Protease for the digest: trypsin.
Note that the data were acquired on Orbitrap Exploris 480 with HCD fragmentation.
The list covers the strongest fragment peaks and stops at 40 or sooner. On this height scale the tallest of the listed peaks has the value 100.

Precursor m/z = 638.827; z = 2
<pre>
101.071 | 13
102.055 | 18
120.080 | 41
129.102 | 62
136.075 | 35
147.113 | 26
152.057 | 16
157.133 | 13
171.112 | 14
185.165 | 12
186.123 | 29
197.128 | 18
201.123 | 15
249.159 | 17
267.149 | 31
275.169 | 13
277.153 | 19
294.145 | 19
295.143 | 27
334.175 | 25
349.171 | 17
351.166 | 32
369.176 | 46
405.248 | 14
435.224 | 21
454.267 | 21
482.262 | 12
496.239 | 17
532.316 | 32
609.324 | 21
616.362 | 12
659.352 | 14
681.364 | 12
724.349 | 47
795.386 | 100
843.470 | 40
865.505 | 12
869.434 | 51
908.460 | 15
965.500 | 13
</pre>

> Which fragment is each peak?
101.071 (Q immonium), 120.080 (F immonium), 129.102 (y1-H2O+), 147.113 (y1+), 171.112 (GL internal), 197.128 (a2+), 201.123 (IS internal), 294.145 (b3-H2O+), 349.171 (y3+), 351.166 (b4-H2O+), 369.176 (b4+), 454.267 (a5+), 482.262 (b5+), 496.239 (y4+), 609.324 (y5+), 724.349 (y6+), 795.386 (y7+), 908.460 (y8+), 965.500 (y9+)

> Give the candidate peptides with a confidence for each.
{"[Gln->pyro-Glu]-QISGLADLFSDK": "99%"}